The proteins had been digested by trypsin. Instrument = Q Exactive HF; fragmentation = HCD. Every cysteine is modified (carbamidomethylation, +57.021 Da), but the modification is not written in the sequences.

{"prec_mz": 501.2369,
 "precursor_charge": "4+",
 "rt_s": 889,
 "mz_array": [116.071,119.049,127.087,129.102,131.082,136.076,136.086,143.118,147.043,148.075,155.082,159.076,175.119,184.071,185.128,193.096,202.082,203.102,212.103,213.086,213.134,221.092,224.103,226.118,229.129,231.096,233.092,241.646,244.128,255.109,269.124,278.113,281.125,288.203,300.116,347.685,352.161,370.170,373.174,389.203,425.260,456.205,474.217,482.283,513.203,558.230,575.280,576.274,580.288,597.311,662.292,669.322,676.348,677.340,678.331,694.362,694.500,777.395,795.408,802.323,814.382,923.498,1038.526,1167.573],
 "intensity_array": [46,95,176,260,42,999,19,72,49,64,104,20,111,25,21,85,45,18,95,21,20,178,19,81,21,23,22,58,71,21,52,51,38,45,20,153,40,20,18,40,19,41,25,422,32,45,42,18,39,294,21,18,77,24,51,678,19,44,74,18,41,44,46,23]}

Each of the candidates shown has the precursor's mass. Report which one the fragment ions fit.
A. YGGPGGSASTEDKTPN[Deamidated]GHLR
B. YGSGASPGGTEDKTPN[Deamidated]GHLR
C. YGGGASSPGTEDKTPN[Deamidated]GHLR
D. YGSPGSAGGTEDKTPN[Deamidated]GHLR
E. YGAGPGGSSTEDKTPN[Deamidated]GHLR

A

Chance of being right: 99%
Peak annotations:
y1 175.119
y2 288.203
y3 425.260
y3²⁺ 213.134
y4 482.283
y4²⁺ 241.646
y5 597.311
y6 694.362
y6²⁺ 347.685
y7 795.408
y8 923.498
y9 1038.526
y10 1167.573
y12²⁺ 678.331
y16²⁺ 814.382
b2 221.092
b3 278.113
y5-NH3 580.288
y6-NH3 677.340
y7-H2O 777.395
y7-H2O²⁺ 389.203
y10-H2O²⁺ 575.280
y12-H2O²⁺ 669.322
b7-H2O 558.230
a2 193.096
int. GP-CO 127.087
int. SA-CO 131.082
int. GP 155.082
int. SA 159.076
int. GGS-H2O 184.071
int. GGS 202.082
int. TE-CO 203.102
int. GGP 212.103
int. PN[Deamidated] 213.086
int. TE 231.096
int. DK 244.128
int. GGPG 269.124
int. PGGSA 370.170
int. EDK 373.174
int. TEDK 474.217
imm(Y) 136.076